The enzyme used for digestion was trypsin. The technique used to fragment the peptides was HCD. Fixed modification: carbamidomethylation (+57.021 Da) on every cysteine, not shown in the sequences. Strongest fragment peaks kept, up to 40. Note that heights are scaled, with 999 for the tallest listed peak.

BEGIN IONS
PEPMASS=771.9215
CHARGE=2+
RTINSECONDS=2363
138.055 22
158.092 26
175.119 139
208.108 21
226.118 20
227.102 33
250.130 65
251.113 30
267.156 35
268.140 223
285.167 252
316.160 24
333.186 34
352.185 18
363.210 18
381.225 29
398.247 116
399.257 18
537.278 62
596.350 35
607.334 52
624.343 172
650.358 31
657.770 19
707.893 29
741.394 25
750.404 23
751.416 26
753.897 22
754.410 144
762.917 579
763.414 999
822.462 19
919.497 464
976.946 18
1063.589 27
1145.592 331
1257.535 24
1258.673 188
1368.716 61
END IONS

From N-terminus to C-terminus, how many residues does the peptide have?
Residues: 14.

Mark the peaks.
175.119 y1; 333.186 y3; 537.278 y5; 650.358 y6; 751.416 y7; 919.497 y9; 1145.592 y11; 1258.673 y12; 707.893 y13++; 285.167 b2; 398.247 b3; 624.343 b5; 1063.589 b10; 1368.716 b13; 158.092 y1-NH3; 316.160 y3-NH3; 267.156 b2-H2O; 268.140 b2-NH3; 381.225 b3-NH3; 596.350 a5; 762.917 parent-H2O++; 763.414 parent-NH3++; 227.102 int PE

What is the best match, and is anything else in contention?
QRLPEPATLGFSAR, probability 99%

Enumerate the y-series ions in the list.
y1, y3, y5, y6, y7, y9, y11, y12 and y13.

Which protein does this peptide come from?
Neural proliferation differentiation and control protein 1 (NPDC1, Q9NQX5), residues 123 to 136.

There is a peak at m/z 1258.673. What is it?
The ion at m/z 1258.673 is y12, corresponding to the last 12 residues (LPEPATLGFSAR), charge 1+.